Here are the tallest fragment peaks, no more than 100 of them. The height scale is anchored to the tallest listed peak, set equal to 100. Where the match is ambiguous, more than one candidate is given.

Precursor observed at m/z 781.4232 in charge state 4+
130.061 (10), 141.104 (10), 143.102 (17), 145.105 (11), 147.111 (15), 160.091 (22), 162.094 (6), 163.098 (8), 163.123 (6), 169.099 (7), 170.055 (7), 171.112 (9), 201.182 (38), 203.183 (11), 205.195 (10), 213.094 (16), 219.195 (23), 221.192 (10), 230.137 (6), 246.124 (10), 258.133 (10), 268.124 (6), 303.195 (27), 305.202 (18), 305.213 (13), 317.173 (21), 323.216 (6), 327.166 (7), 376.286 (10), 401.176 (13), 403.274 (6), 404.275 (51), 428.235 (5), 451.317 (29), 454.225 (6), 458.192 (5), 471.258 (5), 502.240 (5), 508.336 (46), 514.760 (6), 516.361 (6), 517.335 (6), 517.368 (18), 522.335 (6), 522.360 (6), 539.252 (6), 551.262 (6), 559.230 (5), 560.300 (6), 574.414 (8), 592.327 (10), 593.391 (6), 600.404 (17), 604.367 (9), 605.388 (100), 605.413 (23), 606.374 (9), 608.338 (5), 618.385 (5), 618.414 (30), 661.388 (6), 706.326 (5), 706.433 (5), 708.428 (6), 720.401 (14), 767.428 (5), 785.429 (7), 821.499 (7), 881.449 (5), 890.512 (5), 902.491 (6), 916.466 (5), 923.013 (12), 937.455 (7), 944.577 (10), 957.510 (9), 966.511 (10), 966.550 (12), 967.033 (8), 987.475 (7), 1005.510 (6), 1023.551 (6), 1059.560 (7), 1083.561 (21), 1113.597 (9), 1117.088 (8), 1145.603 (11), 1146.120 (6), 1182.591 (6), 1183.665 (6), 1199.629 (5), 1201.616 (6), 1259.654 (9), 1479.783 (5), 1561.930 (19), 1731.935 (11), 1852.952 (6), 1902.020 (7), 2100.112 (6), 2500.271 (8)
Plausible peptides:
1) [+304.2054]-VLTPTQVM[+15.9949]NRPSSISWDGLDPGK[+304.2054] - 99%
Modifications: an iTRAQ 8-plex tag on the N-terminus, oxidation on M8 and an iTRAQ 8-plex tag on K23; Error: -1.7 ppm; Explained intensity: 39%; Backbone bonds with an ion: 13 of 22; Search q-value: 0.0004; Protein match: Phosphatidylethanolamine-binding protein 1 (Pebp1, P70296); Position in protein: 40-62; Organism: Mus musculus; Observed mass: 3121.664 Da; Residues whose order the peaks leave open: P4-Q6, V7-S13, L19-D20
Fragment matches: y3 605.388 | b1 404.275 | y2 508.336 | b3 618.414 | y1 451.317 | y3 2+ 303.195 | b2 517.368 | b3-H2O 600.404 | intact tag 305.213 | b14 2+ 923.013 | b13 1731.935 | b18 2+ 1145.603 | b6 944.577 | a1 376.286 | b15 2+ 966.511 | b15-H2O 2+ 957.510 | b20 2+ 1259.654 | b17 2+ 1117.088 | b20-H2O 2500.271 | internal PTQ 327.166 | b16 2+ 1059.560 | b16-H2O 2100.112 | y6 890.512

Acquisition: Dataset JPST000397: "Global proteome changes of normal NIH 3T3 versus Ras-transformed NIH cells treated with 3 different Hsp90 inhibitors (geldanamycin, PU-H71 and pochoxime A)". Sampled organism(s): Mus musculus. Sample conditions: material: cultured fibroblast cells; time: 24 h treatment; medium: DMEM with 10% fetal bovine serum; mixed in run: normal NIH-3T3 and Ras-transformed NIH-3T3 cells treated with vehicle (DMSO), geldanamycin, PU-H71 or pochoxime A. Digested with trypsin. MS instrument: TripleTOF 5600.